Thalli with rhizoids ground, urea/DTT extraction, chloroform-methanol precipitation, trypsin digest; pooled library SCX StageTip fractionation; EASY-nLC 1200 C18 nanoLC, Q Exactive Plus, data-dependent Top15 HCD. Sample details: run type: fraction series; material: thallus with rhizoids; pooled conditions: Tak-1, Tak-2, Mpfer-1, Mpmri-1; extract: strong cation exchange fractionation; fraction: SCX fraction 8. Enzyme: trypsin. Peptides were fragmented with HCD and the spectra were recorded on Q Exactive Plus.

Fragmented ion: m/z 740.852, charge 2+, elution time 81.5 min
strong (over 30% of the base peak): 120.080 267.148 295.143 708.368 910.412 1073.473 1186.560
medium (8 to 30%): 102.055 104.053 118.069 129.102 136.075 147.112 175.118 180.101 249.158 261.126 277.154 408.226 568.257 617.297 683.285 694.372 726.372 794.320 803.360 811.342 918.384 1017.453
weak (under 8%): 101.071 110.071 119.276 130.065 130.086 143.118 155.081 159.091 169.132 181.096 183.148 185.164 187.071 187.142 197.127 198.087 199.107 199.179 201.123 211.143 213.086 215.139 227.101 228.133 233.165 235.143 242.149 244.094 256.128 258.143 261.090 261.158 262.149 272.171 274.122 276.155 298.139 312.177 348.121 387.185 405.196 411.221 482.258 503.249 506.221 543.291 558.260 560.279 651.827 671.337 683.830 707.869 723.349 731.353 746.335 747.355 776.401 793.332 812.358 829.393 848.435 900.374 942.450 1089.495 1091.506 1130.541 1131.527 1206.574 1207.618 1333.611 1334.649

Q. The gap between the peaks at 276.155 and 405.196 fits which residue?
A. Gap 129.041: glutamate (E), residue mass 129.043.

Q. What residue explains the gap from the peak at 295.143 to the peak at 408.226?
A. It works out to 113.083, which fits leucine or isoleucine (L/I) (residue mass 113.084).

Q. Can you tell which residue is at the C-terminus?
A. K (lysine).

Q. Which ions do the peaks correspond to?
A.
101.07  imm Q
102.06  imm E
120.08  imm F
129.10  y(1)-18
130.09  y(1)-17
136.08  imm Y
147.11  y(1)
228.13  VQ internal
233.17  FI-28 internal
244.09  QD internal
249.16  IY-28 internal
258.14  y(2)-18
261.16  FI internal
267.15  a(2)
276.16  y(2)
277.15  IY internal
295.14  b(2)
387.19  y(3)-18
405.20  y(3)
408.23  b(3)
506.22  YVQD internal
568.26  y(4)
683.29  y(5)
793.33  y(6)-18
794.32  y(6)-17
811.34  y(6)
910.41  y(7)
1073.47  y(8)
1186.56  y(9)

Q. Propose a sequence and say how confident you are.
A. {"FFIYVQDYEEK": 0.99}

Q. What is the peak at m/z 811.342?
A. The peak at m/z 811.342 comes from y(6), that is, the last 6 residues (QDYEEK), charge 1+.